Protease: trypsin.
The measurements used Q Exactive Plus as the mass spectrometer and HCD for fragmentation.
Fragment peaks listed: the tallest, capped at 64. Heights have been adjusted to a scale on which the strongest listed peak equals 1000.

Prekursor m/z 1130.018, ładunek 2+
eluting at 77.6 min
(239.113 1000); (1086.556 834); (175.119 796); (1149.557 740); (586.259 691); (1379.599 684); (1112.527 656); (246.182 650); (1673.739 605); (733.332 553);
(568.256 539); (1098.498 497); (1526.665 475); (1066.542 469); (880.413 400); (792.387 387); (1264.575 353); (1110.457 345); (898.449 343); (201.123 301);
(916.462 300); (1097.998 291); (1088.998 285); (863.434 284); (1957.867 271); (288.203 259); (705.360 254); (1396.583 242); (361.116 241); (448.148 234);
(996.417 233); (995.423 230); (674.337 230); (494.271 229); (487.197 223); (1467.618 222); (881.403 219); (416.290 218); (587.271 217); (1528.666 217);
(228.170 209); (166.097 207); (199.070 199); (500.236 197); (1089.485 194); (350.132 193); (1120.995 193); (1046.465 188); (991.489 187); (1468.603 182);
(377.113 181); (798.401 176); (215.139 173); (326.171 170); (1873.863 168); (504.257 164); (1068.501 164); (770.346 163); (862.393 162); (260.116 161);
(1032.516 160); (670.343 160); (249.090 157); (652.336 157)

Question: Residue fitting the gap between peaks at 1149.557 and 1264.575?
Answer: The spacing of 115.018 matches aspartate (D), whose residue mass is 115.027.

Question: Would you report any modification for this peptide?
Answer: Yes. The peptide carries the following: oxidation on M3 and carbamidomethylation on C15.

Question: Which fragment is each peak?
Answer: 201.123 -> int(TV), 228.170 -> y(2)-H2O+, 239.113 -> b(2)+, 246.182 -> y(2)+, 249.090 -> int(TM[+15.9949]), 361.116 -> int(C[+57.0215]EA), 377.113 -> int(SC[+57.0215]E), 416.290 -> y(4)+, 448.148 -> int(ASC[+57.0215]E), 487.197 -> b(4)+, 568.256 -> b(5)-H2O+, 586.259 -> b(5)+, 705.360 -> y(6)+, 733.332 -> b(6)+, 792.387 -> y(7)+, 862.393 -> b(7)-H2O+, 863.434 -> y(8)+, 880.413 -> b(7)+, 991.489 -> y(9)+, 995.423 -> b(8)+, 1110.457 -> b(9)+, 1120.995 -> p-H2O++, 1149.557 -> y(11)+, 1264.575 -> y(12)+, 1379.599 -> y(13)+, 1396.583 -> b(12)+, 1467.618 -> b(13)+, 1526.665 -> y(14)+, 1673.739 -> y(15)+, 1873.863 -> y(17)+

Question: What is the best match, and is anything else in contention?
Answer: HTM[+15.9949]TVFFDDGTQASC[+57.0215]EAVVK - strong, 90%

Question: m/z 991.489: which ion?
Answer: You are looking at y(9)+ at m/z 991.489, which corresponds to the last 9 residues (QASCEAVVK), charge 1+.

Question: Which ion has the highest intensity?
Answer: The ion b(2)+ gives the peak at m/z 239.113; it corresponds to the first 2 residues (HT), charge 1+.

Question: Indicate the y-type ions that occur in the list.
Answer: y2, y4, y6, y7, y8, y9, y11, y12, y13, y14, y15 and y17.

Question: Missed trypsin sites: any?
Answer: Count: 0.